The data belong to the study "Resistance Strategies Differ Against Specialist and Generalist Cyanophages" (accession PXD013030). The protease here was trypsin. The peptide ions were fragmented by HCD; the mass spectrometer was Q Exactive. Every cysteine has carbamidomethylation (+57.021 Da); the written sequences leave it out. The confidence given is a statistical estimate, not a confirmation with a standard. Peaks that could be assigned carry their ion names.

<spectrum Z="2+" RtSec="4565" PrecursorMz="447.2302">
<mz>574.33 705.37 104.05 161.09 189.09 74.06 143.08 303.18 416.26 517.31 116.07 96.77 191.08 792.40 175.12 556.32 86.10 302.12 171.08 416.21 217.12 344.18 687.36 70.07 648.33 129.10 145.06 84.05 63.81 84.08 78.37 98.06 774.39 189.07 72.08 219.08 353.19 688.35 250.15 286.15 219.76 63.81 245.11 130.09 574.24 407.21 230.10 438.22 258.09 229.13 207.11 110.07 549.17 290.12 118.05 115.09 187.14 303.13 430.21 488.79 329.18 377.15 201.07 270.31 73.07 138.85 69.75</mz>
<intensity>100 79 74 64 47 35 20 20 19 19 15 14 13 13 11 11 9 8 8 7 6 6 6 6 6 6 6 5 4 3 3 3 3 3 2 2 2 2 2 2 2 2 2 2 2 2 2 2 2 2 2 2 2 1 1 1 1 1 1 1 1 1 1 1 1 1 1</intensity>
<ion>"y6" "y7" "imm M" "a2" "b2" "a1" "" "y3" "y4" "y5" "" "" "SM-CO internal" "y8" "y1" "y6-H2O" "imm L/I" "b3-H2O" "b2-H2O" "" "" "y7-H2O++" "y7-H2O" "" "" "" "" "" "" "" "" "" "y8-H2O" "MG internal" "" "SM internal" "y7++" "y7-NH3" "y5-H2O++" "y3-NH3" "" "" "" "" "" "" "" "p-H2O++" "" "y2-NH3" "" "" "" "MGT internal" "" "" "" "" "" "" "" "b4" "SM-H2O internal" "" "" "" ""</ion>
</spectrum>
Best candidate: TSMGTLGAR (0.99)
Precursor error: +2.5 ppm